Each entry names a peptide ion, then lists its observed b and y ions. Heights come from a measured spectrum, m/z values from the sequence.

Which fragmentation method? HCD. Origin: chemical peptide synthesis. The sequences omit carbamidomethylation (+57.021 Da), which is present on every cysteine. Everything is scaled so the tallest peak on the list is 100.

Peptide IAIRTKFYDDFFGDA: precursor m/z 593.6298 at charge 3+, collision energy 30
-----
1370.71[3] b11
1223.64[10] b10
1108.61[12] b9
993.59[9] b8
845.42[96] b14 2+
833.40[2] y14 2+
830.52[17] b7
797.88[1] y13 2+
787.90[11] b13 2+
759.39[15] b12 2+
685.86[100] b11 2+
683.46[15] b6
612.32[57] b10 2+
554.81[39] b9 2+
497.30[7] b8 2+
454.31[18] b4
415.77[4] b7 2+
409.17[6] y4
298.21[2] b3
262.10[18] y3
205.08[85] y2
185.13[26] b2
-----

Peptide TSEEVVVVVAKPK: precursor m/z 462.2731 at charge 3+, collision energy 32
-----
1067.68[2] y10
938.64[5] y9
843.45[1] b8
839.57[18] y8
744.38[9] b7
740.50[39] y7
645.31[32] b6
641.43[81] y6
598.87[5] y11 2+
546.24[40] b5
542.37[100] y5
534.34[3] y10 2+
469.82[4] y9 2+
447.17[26] b4
443.30[61] y4
420.29[4] y8 2+
372.26[20] y3
370.76[5] y7 2+
321.22[9] y6 2+
318.13[5] b3
271.69[10] y5 2+
244.17[66] y2
222.15[1] y4 2+
189.09[27] b2
147.11[4] y1
-----

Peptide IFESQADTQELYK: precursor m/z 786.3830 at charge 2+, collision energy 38
-----
1182.56[23] y10
1095.53[6] y9
967.47[36] y8
896.44[28] y7
781.41[37] y6
680.36[15] y5
552.30[24] y4
423.26[27] y3
391.21[8] y6 2+
390.20[13] b3
310.18[47] y2
261.16[100] b2
147.11[41] y1
-----

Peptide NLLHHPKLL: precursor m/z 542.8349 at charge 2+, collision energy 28
-----
857.54[54] y7
744.45[41] y6
615.34[77] b5
607.39[31] y5
478.28[31] b4
477.29[100] b8 2+
470.33[59] y4
420.75[52] b7 2+
341.22[20] b3
245.19[31] y2
228.13[50] b2
132.10[27] y1
-----

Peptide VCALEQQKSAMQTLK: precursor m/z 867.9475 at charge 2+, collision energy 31
-----
1475.79[29] y13
1404.75[19] y12
1374.65[7] b12
1291.67[55] y11
1246.59[16] b11
1162.62[42] y10
1115.55[8] b10
1034.57[40] y9
906.51[62] y8
829.39[19] b7
818.41[71] y14 2+
778.41[64] y7
738.40[68] y13 2+
702.88[43] y12 2+
701.33[15] b6
691.38[19] y6
646.34[18] y11 2+
620.34[40] y5
581.82[6] y10 2+
573.27[22] b5
489.30[31] y4
444.23[18] b4
361.24[32] y3
331.14[100] b3
260.20[28] y2
260.11[61] b2
147.11[23] y1
-----

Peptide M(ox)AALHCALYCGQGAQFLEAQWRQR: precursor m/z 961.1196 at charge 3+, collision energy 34
-----
1332.14[14] y22 2+
1296.62[16] y21 2+
1240.08[40] y20 2+
1171.55[100] y19 2+
1091.53[76] y18 2+
1056.02[48] y17 2+
999.47[44] y16 2+
917.94[36] y15 2+
844.45[28] y6
837.93[14] y14 2+
540.26[18] b5
422.73[33] y6 2+
403.20[13] b4
303.18[22] y2
290.12[81] b3
219.08[90] b2
175.12[40] y1
-----

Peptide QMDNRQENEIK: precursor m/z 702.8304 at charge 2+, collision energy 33
-----
1258.55[42] b10
1145.46[100] b9
1030.53[11] y8
1016.42[14] b8
902.38[21] b7
645.28[7] b5
638.80[9] y10 2+
629.78[13] b10 2+
573.24[38] b9 2+
515.77[36] y8 2+
508.71[12] b8 2+
503.28[15] y4
389.24[7] y3
260.20[72] y2
260.11[9] b2
147.11[75] y1
-----

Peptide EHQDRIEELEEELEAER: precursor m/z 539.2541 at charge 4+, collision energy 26
-----
1150.55[4] b9
1037.46[7] b8
908.42[4] b7
875.41[6] y7
825.88[10] b13 2+
779.38[5] b6
769.34[100] b12 2+
746.37[8] y6
704.82[68] b11 2+
640.30[61] b10 2+
617.33[46] y5
575.78[28] b9 2+
519.24[24] b8 2+
504.24[96] y4
470.22[4] b11 3+
375.20[57] y3
309.17[17] y5 2+
304.16[9] y2
267.11[5] b2
175.12[13] y1
-----

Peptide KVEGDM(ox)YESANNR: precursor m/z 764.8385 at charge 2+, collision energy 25
-----
1400.57[35] y12
1354.56[6] b12
1301.51[100] y11
1240.52[6] b11
1172.46[83] y10
1126.47[9] b10
1115.44[9] y9
1055.44[5] b9
1000.42[87] y8
968.40[24] b8
853.38[33] y7
839.36[11] b7
700.79[62] y12 2+
690.32[44] y6
676.30[7] b6
651.26[52] y11 2+
561.27[63] y5
529.26[87] b5
500.71[5] y8 2+
474.24[19] y4
414.23[7] b4
403.20[15] y3
357.21[56] b3
289.16[12] y2
228.17[35] b2
175.12[14] y1
-----

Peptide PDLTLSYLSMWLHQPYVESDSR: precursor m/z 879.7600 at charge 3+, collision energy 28
-----
1270.61[29] y21 2+
1217.55[22] y10
1213.10[30] y20 2+
1156.55[49] y19 2+
1121.55[12] b10
1106.03[37] y18 2+
1080.50[21] y9
1049.49[100] y17 2+
1005.97[33] y16 2+
952.44[73] y8
924.44[31] y15 2+
867.90[35] y14 2+
843.42[16] b14 2+
824.38[11] y13 2+
779.39[10] b13 2+
627.33[9] b6
609.28[11] y10 2+
540.30[19] b5
427.22[23] b4
326.17[33] b3
262.15[40] y2
213.09[63] b2
175.12[10] y1
-----

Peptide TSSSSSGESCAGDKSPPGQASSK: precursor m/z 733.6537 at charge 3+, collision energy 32
-----
1158.57[16] y12
1049.45[9] y22 2+
1005.94[100] y21 2+
986.53[19] y10
962.42[54] y20 2+
918.91[73] y19 2+
875.39[89] y18 2+
858.43[35] y9
831.87[65] y17 2+
803.36[9] y16 2+
771.40[82] y8
738.84[36] y15 2+
695.33[13] y14 2+
674.35[30] y7
577.29[7] y6
392.21[11] y4
386.20[19] y8 2+
321.18[11] y3
234.14[10] y2
189.09[60] b2
161.09[65] y3 2+
147.11[9] y1
-----

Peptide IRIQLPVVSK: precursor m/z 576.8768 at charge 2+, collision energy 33
-----
1006.64[17] b9
919.61[68] b8
883.56[5] y8
820.54[100] b7
770.48[2] y7
721.47[3] b6
642.42[3] y6
624.42[64] b5
529.33[14] y5
511.34[14] b4
503.82[3] b9 2+
460.31[2] b8 2+
432.28[2] y4
410.77[5] b7 2+
383.28[2] b3
361.24[39] b6 2+
333.21[29] y3
312.71[10] b5 2+
270.19[4] b2
234.14[80] y2
147.11[28] y1
-----

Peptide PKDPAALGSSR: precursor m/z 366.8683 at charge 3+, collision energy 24
-----
693.39[2] b7
590.33[9] y6
580.31[27] b6
519.29[24] y5
509.27[5] b5
501.27[3] y10 2+
438.23[3] b4
406.20[100] y4
349.18[10] y3
347.20[8] b7 2+
341.18[4] b3
295.67[1] y6 2+
290.66[6] b6 2+
262.15[2] y2
260.15[14] y5 2+
255.14[3] b5 2+
226.15[2] b2
203.61[2] y4 2+
175.12[2] y1
-----